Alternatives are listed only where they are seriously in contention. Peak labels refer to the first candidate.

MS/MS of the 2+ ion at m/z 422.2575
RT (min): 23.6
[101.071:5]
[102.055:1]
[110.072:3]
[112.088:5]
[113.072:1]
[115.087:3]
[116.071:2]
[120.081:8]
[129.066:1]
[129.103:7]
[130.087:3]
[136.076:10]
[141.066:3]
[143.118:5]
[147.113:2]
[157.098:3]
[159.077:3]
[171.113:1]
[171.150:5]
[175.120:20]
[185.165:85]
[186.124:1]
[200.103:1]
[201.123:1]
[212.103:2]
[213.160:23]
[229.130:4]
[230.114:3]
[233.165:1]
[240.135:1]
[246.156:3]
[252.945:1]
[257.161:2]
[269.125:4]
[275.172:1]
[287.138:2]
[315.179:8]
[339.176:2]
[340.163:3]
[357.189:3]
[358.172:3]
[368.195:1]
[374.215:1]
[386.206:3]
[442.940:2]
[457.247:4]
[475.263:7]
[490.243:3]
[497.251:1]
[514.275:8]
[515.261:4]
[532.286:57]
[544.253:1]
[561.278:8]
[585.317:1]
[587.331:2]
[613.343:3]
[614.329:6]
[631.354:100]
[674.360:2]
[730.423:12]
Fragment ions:
- y1 +R, 175.120
- y2 +A, 246.156
- y3 +Q, 374.215
- y4 +T, 475.263
- y5 +G, 532.286
- y6 +V, 631.354
- y7 +V, 730.423
- b2 +LV, 213.160
- y2-NH3, 229.130
- y3-NH3, 357.189
- y5-H2O, 514.275
- y5-NH3, 515.261
- y6-H2O, 613.343
- y6-NH3, 614.329
- a2, 185.165
- VG-CO internal, 129.103
- GT-H2O internal, 141.066
- VG internal, 157.098
- GT internal, 159.077
- QA internal, 200.103
- TQ-H2O internal, 212.103
- TQ internal, 230.114
- GTQ-H2O internal, 269.125
- GTQ internal, 287.138
- GTQA internal, 358.172
- VGTQ internal, 386.206
- imm Q, 101.071
- imm R-NH3, 112.088
Assignment: LVVGTQAR (high)
PTMs: none | Calculated mass: 842.4974 Da | Explained intensity: 80% | Cleavages seen: 7 of 7 | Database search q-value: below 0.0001 | Precursor neutral mass: 842.500 Da | Residues whose order the peaks leave open: none

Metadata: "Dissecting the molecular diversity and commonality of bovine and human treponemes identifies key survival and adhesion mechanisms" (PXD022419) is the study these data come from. Sample details: material: cell pellet. Cleaved with trypsin. Instrument for these spectra: Q Exactive.